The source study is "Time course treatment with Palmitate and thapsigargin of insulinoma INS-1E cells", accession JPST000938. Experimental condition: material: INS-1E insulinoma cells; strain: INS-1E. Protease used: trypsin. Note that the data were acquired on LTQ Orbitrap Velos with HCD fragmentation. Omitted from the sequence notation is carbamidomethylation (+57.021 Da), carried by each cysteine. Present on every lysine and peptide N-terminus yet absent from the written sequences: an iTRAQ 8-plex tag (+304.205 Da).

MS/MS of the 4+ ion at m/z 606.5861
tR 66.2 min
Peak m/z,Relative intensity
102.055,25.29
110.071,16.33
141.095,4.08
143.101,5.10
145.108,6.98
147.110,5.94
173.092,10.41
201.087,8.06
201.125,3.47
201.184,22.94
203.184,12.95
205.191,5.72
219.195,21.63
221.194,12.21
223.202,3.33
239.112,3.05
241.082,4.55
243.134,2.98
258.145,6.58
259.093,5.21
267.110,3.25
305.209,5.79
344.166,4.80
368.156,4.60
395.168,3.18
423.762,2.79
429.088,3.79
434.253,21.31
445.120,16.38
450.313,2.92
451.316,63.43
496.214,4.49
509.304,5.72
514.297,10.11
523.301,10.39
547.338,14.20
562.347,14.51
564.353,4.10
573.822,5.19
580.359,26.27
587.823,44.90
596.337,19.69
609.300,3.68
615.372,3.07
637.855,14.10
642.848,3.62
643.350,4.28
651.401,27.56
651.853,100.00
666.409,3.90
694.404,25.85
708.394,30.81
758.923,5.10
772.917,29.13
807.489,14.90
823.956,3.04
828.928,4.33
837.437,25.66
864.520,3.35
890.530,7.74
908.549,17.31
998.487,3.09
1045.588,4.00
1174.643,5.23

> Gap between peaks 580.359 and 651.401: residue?
gap=71.042; residue=alanine (A); residue mass=71.037

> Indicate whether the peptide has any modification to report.
The answer is no.

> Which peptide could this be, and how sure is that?
1. ELFITHEQLEEVAEK, 0.99

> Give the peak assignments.
102.06 is immonium E, 110.07 is immonium H, 173.09 is AE-CO internal, 201.09 is AE internal, 239.11 is TH internal, 241.08 is EE-H2O internal, 243.13 is LE internal, 259.09 is EE internal, 267.11 is HE internal, 305.21 is intact tag, 368.16 is THE internal, 395.17 is HEQ internal, 434.25 is b1, 451.32 is y1, 496.21 is THEQ internal, 514.30 is b6-H2O(2+), 523.30 is b6(2+), 547.34 is b2, 562.35 is y2-H2O, 580.36 is y2, 587.82 is b7(2+), 642.85 is b8-H2O(2+), 643.35 is b8-H2O(2+) M+1, 651.40 is y3, 651.85 is b8(2+), 666.41 is a3, 694.40 is b3, 708.39 is b9(2+), 772.92 is b10(2+), 807.49 is b4, 828.93 is b11-NH3(2+), 837.44 is b11(2+), 890.53 is b5-H2O, 908.55 is b5, 1045.59 is b6, 1174.64 is b7

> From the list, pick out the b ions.
b1, b2, b3, b4, b5, b6, b7, b8, b9, b10 and b11.

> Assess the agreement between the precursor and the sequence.
The theoretical value, m/z 606.5874, yields a relative error of -2.2 ppm.

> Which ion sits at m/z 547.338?
The signal at m/z 547.338 corresponds to b2, namely the first 2 residues (EL), charge 1+.

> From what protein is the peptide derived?
DNA polymerase nu (Haus3, F1LWX6, Rattus norvegicus), residues 463 to 477; the same sequence is also encoded elsewhere (other genes: 1).